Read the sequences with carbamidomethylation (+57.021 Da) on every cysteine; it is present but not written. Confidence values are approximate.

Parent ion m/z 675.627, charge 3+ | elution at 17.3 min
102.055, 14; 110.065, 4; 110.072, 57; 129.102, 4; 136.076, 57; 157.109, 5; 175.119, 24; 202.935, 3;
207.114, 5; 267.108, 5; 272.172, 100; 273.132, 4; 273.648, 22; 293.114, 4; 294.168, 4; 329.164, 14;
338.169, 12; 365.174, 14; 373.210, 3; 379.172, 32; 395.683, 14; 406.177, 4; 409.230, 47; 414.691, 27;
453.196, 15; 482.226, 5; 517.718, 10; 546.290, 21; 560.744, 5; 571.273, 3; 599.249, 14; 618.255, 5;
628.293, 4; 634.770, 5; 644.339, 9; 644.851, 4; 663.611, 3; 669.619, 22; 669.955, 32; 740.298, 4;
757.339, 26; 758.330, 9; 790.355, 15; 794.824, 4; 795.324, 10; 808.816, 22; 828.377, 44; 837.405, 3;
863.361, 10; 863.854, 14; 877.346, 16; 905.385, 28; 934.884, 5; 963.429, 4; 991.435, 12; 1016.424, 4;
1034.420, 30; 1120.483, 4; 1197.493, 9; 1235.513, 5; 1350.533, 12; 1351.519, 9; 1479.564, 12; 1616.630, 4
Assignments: 102.055 immonium E | 110.072 immonium H | 136.076 immonium Y | 157.109 y1-H2O | 175.119 y1 | 267.108 EH internal | 272.172 y2 | 273.648 y4(2+) | 293.114 YE internal | 294.168 b2 | 329.164 y5-H2O(2+) | 338.169 y5(2+) | 379.172 b6(2+) | 395.683 y6(2+) | 406.177 b7-NH3(2+) | 409.230 y3 | 414.691 b7(2+) | 453.196 y7(2+) | 517.718 y8(2+) | 546.290 y4 | 560.744 b9(2+) | 571.273 b4 | 599.249 y9(2+) | 618.255 b10(2+) | 628.293 b5 | 634.770 y10(2+) | 669.619 p-H2O(3+) | 669.955 p-NH3(3+) | 740.298 b12(2+) | 757.339 b6 | 790.355 y6 | 808.816 b13(2+) | 828.377 b7 | 877.346 b14(2+) | 905.385 y7 | 934.884 y15(2+) | 991.435 b8 | 1016.424 y8-H2O | 1034.420 y8 | 1120.483 b9 | 1197.493 y9 | 1235.513 b10 | 1350.533 b11 | 1479.564 b12 | 1616.630 b13
Candidates:
1. RHYNGEAYEDDEHHPR - almost certain, 99%
Monoisotopic mass: 2023.8521 Da | Share of listed intensity explained: 87% | Cleavages seen: 14 of 15 | Protein match: DnaJ homolog subfamily A member 1 (DNAJA1, P31689) | Protein positions: 374-389 | Organism: Homo sapiens | Residues the ladder does not order: Y3-N4

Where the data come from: The sample originates from Homo sapiens. Proteins were subjected to digestion with trypsin. Ions fragmented via HCD.